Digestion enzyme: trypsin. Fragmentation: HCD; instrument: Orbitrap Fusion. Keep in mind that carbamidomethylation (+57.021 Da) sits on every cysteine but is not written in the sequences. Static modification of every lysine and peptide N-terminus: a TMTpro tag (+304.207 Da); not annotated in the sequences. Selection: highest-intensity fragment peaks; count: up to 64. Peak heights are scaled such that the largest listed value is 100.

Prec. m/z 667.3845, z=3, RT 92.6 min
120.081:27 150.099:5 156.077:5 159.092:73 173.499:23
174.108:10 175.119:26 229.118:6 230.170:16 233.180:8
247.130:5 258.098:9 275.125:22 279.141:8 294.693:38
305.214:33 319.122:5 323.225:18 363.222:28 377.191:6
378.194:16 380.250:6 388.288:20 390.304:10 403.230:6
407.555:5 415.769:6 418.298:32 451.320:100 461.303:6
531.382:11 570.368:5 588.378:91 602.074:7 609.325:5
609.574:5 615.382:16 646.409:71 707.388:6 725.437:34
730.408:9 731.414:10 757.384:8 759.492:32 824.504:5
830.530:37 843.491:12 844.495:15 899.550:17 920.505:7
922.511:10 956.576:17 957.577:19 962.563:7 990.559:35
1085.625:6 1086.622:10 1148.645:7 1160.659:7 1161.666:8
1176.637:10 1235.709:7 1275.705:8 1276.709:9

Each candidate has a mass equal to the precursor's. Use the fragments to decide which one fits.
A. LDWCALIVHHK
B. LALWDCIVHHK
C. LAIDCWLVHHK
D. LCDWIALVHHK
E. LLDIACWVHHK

Choice E, LLDIACWVHHK. The b and y ion matches total 9 for A, 9 for B, 9 for C, 9 for D and 14 for E.

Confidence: secure
Fragment ions:
159.09,imm W
229.12,internal LD
247.13,internal HH-CO
275.13,internal HH
294.69,y2(2+)
305.21,tag ion
363.22,y3(2+)
390.30,a1
418.30,b1
451.32,y1
531.38,b2
570.37,y2-H2O
588.38,y2
646.41,b3
725.44,y3
759.49,b4
824.50,y4
830.53,b5
962.56,a6
990.56,b6
1148.65,a7
1176.64,b7
1275.71,b8
1276.71,b8 isotope